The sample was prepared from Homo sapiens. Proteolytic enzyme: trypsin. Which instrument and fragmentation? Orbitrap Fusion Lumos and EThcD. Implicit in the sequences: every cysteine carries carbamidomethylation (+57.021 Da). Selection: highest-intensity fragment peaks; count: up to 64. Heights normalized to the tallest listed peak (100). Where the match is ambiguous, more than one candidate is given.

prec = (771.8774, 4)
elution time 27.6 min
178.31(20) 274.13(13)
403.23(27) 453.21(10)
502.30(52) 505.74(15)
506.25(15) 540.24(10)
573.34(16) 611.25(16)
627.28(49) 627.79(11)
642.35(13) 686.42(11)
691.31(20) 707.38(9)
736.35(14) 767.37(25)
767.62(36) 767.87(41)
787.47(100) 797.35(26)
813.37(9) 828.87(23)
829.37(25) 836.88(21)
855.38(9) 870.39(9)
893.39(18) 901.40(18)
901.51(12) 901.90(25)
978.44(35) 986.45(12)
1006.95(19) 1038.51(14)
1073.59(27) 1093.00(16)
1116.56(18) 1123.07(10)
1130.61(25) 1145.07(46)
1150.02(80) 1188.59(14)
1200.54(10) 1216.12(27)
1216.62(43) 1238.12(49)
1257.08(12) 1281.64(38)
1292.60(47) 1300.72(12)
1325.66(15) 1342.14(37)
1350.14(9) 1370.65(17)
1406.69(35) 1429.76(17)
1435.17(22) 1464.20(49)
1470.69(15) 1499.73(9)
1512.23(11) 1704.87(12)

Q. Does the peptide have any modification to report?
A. No reportable modification.

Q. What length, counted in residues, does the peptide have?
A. It has 31 residues.

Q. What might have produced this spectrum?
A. KAEGVALTNATGAVESTSQAGDRGSVSSYDR
Probability correct: 99%
Also possible: none

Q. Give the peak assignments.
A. 274.13 z2, 403.23 c4, 453.21 y3, 502.30 c5, 505.74 z9^2, 506.25 z9^2+i, 540.24 y4, 573.34 c6, 611.25 z5, 627.28 y5, 642.35 b14^2, 686.42 c7, 691.31 z13^2, 767.37 precursor-H2O^4, 767.62 precursor-NH3^4, 767.87 precursor-NH3^4+i, 787.47 c8, 797.35 z7, 813.37 y7, 828.87 z16^2, 829.37 z16^2+i, 836.88 y16^2, 855.38 z8+H, 870.39 y8, 893.39 z17^2, 901.40 y17^2, 901.51 c9, 901.90 y17^2+i, 978.44 z19^2, 986.45 y19^2, 1006.95 z20^2, 1038.51 c22^2, 1073.59 c11, 1093.00 z22^2, 1116.56 c23^2, 1130.61 c12, 1145.07 c24^2, 1150.02 z23^2, 1188.59 c25^2, 1200.54 z24^2, 1238.12 c26^2, 1257.08 z25^2, 1281.64 c27^2, 1292.60 z26^2, 1300.72 c14, 1342.14 z27^2, 1350.14 y27^2, 1370.65 z28^2, 1406.69 c29^2, 1429.76 c15, 1435.17 z29^2, 1464.20 c30^2, 1470.69 z30^2, 1704.87 c18

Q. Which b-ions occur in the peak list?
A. b14.